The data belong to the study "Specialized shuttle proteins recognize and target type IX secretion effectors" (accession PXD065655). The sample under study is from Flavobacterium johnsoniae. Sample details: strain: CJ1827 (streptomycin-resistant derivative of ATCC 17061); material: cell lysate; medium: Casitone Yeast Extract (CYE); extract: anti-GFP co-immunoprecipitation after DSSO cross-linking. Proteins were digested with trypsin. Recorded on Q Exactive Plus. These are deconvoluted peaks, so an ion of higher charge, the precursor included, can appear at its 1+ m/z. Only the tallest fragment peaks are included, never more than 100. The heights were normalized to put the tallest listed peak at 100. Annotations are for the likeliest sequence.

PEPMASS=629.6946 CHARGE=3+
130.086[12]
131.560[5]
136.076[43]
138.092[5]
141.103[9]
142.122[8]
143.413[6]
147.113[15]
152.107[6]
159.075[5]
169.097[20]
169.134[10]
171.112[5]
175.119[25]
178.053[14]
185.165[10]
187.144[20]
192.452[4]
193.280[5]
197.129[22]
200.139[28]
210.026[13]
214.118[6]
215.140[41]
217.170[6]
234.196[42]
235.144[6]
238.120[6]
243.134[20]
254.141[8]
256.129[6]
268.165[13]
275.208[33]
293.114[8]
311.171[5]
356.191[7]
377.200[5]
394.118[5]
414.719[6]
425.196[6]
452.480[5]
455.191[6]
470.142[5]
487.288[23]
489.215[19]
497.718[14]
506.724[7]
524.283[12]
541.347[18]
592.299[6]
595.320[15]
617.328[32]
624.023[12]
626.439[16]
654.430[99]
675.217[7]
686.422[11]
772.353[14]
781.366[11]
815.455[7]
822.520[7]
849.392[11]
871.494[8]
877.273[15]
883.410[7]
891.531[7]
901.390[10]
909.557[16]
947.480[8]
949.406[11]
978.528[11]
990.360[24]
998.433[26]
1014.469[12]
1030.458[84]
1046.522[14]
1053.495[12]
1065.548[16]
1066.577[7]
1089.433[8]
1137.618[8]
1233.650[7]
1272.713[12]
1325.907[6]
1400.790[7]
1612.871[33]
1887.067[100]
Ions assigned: 147.113 [y1 +K]; 275.208 [y2 +K]; 487.288 [y4 +PD]; 686.422 [y6 +AK]; 978.528 [y8 +YE]; 1233.650 [y11 +PAS]; 617.328 [y11 2+]; 541.347 [b5]; 654.430 [b6 +L]; 822.520 [b8 +PA]; 909.557 [b9 +S]; 1400.790 [b13]; 1612.871 [b15 +PD]; 130.086 [y1-NH3]; 235.144 [y4-H2O 2+]; 524.283 [y9-H2O 2+]; 626.439 [a6]; 624.023 [precursor-NH3 3+]; 1887.067 [precursor]; 238.120 [int(PAS-H2O)]; 256.129 [int(PAS)]; 268.165 [int(GLP)]; 136.076 [imm(Y)]
Sequence: RITIGLPASYEAKPDKK - confident
Calculated mass: 1886.0625 Da
Error: -0.3 ppm
Matched intensity: 40%
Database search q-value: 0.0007
Protein: Alpha/beta hydrolase (SAMN05444388_10819, A0A1M5R5F9)
Position in protein: 38-54
Organism: Flavobacterium johnsoniae
Residues whose order the peaks leave open: R1-G5, P7-A8, Y10-E11, A12-K13, P14-D15